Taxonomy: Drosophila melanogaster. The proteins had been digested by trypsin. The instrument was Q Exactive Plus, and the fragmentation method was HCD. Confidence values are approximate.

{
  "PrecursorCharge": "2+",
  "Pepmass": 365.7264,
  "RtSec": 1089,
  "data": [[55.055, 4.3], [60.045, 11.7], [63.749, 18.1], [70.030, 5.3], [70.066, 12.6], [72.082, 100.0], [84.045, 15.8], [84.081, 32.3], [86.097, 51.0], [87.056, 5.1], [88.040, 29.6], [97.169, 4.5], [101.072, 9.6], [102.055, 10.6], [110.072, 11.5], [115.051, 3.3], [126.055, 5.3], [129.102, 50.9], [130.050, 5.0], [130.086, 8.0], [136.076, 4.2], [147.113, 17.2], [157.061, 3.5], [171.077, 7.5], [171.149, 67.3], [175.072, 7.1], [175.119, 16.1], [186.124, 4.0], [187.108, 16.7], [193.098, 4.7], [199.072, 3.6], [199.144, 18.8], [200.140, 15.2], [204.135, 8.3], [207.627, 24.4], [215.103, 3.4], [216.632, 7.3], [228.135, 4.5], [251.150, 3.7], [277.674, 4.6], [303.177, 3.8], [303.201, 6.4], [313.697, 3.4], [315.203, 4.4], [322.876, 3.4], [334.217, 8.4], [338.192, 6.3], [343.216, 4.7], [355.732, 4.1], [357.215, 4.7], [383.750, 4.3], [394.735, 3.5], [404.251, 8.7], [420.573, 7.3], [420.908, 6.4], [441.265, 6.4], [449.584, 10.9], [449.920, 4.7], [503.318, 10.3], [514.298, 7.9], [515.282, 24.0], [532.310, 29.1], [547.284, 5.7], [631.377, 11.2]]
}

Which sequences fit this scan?
VVQTVGK [secure, 99%]

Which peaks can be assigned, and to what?
147.113 (y1), 204.135 (y2), 303.201 (y3), 404.251 (y4), 532.310 (y5), 631.377 (y6), 199.144 (b2), 129.102 (y1-H2O), 130.086 (y1-NH3), 186.124 (y2-H2O), 187.108 (y2-NH3), 514.298 (y5-H2O), 515.282 (y5-NH3), 171.149 (a2), 357.215 (prec-NH3++), 72.082 (V immonium), 84.045 (Q-NH3 immonium), 84.081 (K-NH3 immonium), 101.072 (Q immonium)

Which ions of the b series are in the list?
b2.

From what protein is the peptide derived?
Bancal protein (HnRNP-K, Q7KHL0), residues 143 to 149; the same sequence is also encoded elsewhere (other genes: 1).